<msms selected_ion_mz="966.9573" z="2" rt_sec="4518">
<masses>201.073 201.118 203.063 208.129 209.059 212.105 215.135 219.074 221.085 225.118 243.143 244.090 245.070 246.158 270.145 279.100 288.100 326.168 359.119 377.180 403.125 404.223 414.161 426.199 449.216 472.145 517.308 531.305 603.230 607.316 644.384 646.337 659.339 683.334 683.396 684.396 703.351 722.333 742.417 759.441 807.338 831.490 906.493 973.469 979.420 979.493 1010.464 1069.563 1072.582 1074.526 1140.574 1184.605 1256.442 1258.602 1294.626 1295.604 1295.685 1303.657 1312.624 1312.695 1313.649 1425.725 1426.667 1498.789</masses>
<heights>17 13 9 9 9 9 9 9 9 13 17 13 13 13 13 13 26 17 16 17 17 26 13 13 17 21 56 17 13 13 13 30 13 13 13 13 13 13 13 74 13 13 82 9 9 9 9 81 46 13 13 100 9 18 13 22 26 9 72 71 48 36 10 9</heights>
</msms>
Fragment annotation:
- 246.158: y2
- 404.223: y4
- 517.308: y5
- 759.441: y7
- 906.493: y8
- 1069.563: y9
- 1184.605: y10
- 1425.725: y12
- 203.063: b2
- 742.417: y7-17
- 1294.626: y11-18
- 1295.604: y11-17
- 403.125: b4-18
Peptide candidates:
1. SDMSSLQDYFLEITGAR - 99%
Modified residues: none
Molecular formula: C83H129N21O30S
Matched intensity: 38%
Cleavages seen: 9 of 16
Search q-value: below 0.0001
Source protein: Glutaredoxin-1 (glrx, A0A060W4C7)
Protein positions: 52-68
Measured neutral mass: 1931.900 Da

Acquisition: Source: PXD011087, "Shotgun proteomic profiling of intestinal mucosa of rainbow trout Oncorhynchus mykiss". The sample was sourced from Oncorhynchus mykiss. Rainbow trout were bath-exposed to Yersinia ruckeri biotype 1 (CSF007-82) or biotype 2 (A7959-11), or mock-exposed to sterile broth, and the posterior intestinal mucosa was sampled to profile proteome changes. Pools of three fish form three biological replicates per group; these runs are the information-dependent acquisition runs at 3 days post exposure. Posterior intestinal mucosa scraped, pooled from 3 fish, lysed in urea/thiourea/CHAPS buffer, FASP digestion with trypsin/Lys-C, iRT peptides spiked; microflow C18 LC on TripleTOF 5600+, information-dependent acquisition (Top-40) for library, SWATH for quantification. Recorded for this sample: material: posterior intestinal mucosa; treatment: Yersinia ruckeri biotype 1 (CSF007-82) bath exposure; time: 3 days post exposure; extract: FASP tryptic digest. The proteins underwent trypsin digestion. Mass spectrometer used: TripleTOF 5600.